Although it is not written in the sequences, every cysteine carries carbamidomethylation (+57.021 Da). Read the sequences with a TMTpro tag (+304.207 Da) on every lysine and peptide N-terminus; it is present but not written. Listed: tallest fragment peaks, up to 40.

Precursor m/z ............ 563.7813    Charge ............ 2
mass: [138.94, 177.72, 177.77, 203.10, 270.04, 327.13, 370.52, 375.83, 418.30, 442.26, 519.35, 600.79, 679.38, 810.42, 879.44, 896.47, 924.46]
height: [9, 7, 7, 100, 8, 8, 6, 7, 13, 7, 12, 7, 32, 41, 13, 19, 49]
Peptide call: ITCMNPS
ID confidence: 98%
Alternative assignments: none close
Modified residues: only the fixed ones
Formula: C40[13C]7H80N10[15N]2O15S2
Precursor mass error: -0.2 ppm
Matched intensity: 77%
Cleavages seen: 5 of 6
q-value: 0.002
Species: Mus musculus
Observed mass: 1125.548 Da
Termini: one end was not made by the enzyme
Residues the ladder does not order: P6-S7
Fragment matches:
203.10 → y2
418.30 → b1
519.35 → b2
679.38 → b3
810.42 → b4
896.47 → a5
924.46 → b5

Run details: Biological source: Mus musculus. Recorded for this sample: extract: streptavidin-enriched biotinylated proteins; fraction: fraction 12. Protein digestion was performed with trypsin. Fragmentation was done with HCD.